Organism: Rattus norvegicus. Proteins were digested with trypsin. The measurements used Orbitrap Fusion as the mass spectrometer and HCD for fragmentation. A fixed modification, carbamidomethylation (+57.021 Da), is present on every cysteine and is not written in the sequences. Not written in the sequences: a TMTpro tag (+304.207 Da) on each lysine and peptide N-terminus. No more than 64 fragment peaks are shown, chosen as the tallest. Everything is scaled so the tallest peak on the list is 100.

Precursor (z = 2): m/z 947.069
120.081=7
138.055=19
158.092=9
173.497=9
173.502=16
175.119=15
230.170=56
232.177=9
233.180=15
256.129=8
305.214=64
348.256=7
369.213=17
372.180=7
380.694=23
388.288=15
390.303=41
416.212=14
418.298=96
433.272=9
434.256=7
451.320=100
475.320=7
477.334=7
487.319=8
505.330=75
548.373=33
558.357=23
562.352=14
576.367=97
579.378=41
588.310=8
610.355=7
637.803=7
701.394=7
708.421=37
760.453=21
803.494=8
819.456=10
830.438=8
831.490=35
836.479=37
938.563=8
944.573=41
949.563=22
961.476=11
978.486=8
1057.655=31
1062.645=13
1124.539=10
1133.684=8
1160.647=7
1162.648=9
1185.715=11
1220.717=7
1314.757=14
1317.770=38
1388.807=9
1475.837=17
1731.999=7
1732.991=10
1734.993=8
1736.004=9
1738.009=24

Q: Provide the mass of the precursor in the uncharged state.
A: The m/z less the proton mass (1.00728), all multiplied by 2, is 1892.123 Da.

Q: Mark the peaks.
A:
451.320: y1
579.378: y2
708.421: y3
836.479: y4
949.563: y5
1062.645: y6
1133.684: y7
1220.717: y8
1317.770: y9
1388.807: y10
1475.837: y11
418.298: b1
505.330: b2
576.367: b3
760.453: b5
831.490: b6
944.573: b7
1057.655: b8
1185.715: b9
1314.757: b10
562.352: y2-NH3
819.456: y4-NH3
487.319: b2-H2O
558.357: b3-H2O
390.303: a1
477.334: a2
548.373: a3
803.494: a6
938.563: prec-NH3^2
256.129: SAP internal
369.213: PSAL internal
610.355: PSALLQ internal
305.214: tag ion

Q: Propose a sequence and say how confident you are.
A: LSAPSALLQEQK
Est. probability: 99%

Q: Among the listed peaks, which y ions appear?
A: y1, y2, y3, y4, y5, y6, y7, y8, y9, y10 and y11.

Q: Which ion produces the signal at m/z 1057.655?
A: m/z 1057.655: b8, the first 8 residues (LSAPSALL), charge 1+.